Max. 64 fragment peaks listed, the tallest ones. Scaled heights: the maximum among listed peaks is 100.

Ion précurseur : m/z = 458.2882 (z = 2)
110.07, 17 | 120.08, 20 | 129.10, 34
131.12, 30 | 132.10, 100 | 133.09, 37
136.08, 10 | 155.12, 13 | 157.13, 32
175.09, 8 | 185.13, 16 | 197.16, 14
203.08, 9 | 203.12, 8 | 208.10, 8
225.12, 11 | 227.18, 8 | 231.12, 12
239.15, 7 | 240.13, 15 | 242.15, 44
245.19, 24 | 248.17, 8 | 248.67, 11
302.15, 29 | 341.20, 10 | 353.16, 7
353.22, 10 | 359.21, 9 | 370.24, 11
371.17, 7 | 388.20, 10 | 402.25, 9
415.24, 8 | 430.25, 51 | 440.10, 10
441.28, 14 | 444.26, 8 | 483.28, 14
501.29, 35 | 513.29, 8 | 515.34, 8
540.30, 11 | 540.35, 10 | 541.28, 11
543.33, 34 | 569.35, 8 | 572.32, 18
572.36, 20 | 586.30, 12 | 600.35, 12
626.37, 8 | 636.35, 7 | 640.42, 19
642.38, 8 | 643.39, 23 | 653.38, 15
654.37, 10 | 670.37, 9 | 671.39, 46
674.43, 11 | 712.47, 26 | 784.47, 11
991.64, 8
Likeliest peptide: LQKMVALL
Match confidence: 99%
Alternatives: n/a
Molecular formula: C42H78N10O10S | Calculated monoisotopic mass: 914.5623 Da | Matched intensity: 45% | Backbone bonds with an ion: 6 of 7 | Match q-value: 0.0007 | Taxon: Homo sapiens | Order taken from the database: L1-Q2
Annotated peaks: 132.10 y1+, 245.19 y2+, 674.43 y6+, 242.15 b2+, 370.24 b3+, 501.29 b4+, 600.35 b5+, 671.39 b6+, 784.47 b7+, 227.18 y2-H2O+, 225.12 b2-NH3+, 353.22 b3-NH3+, 483.28 b4-H2O+, 653.38 b6-H2O+, 654.37 b6-NH3+, 572.36 a5+, 302.15 internal-MVA, 359.21 internal-KMV, 388.20 internal-QKM, 415.24 internal-MVAL, 430.25 internal-KMVA

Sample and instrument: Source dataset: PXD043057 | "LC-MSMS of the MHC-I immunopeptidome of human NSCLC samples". The origin of the sample is Homo sapiens. Experimental condition: material: lung tumor tissue; clinical group: non-small cell lung carcinoma; extract: MHC class I immunoprecipitation (W6/32), eluted peptides. Undigested sample; no protease applied. Spectra from orbitrap.